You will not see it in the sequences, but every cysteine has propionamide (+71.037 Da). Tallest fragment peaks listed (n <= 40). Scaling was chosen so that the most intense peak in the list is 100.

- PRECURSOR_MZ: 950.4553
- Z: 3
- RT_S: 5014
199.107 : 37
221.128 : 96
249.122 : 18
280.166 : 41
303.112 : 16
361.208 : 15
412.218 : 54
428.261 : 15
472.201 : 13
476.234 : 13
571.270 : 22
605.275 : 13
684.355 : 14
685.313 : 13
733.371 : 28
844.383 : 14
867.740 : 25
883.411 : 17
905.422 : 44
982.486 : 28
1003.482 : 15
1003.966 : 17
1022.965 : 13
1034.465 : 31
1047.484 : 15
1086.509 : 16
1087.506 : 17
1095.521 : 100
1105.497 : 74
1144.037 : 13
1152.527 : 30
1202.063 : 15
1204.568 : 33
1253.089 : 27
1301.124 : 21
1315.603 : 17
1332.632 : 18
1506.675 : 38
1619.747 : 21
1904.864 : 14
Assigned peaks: 361.208 y(3) +VDK | 476.234 y(4) +D | 605.275 y(5) +E | 733.371 y(6) +K | 905.422 y(8) +GD | 1034.465 y(9) +E | 1105.497 y(10) +A | 1204.568 y(11) +V | 1332.632 y(12) +Q | 1506.675 y(13) +C | 1619.747 y(14) +I | 1904.864 y(17) +GEV | 1003.482 y(18) 2+ +T | 1095.521 y(20) 2+ +PS | 1152.527 y(21) 2+ +N | 1202.063 y(22) 2+ +V | 1301.124 y(24) 2+ +PT | 249.122 b(2) +TF | 1087.506 y(10)-H2O | 1315.603 y(12)-NH3 | 1086.509 y(20)-H2O 2+ | 1144.037 y(21)-NH3 2+ | 221.128 a(2) | 199.107 int. PT | 303.112 int. CQ | 412.218 int. PTVN | 472.201 int. PSTGE | 571.270 int. PSTGEV
Peptide call: TFPTVNPSTGEVICQVAEGDKEDVDK - 99%
Molecular formula: C121H193N31O46S | Calculated mass: 2848.3437 Da | Bond coverage: 17 of 25 | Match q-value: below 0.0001 | Protein: Aldehyde dehydrogenase, mitochondrial (ALDH2, P05091) | Position in protein: 53-78 | Residues the ladder does not order: T1-F2, P3-T4, P7-S8, G10-V12, G19-D20, V24-K26

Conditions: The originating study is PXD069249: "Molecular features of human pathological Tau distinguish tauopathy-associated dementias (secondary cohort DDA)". Species sampled: Homo sapiens. Pathological Tau was isolated from post-mortem brain tissue of people with different tauopathies to find disease-specific molecular features. This subset compares progressive supranuclear palsy, corticobasal degeneration and Pick's disease in one brain region (Brodmann area 39). Sample conditions: material: brain tissue, Brodmann area 39; extract: sarkosyl-insoluble fraction; clinical group: progressive supranuclear palsy. Proteins were subjected to digestion with trypsin. The mass spectrometer used was Q Exactive HF, with HCD as the fragmentation method.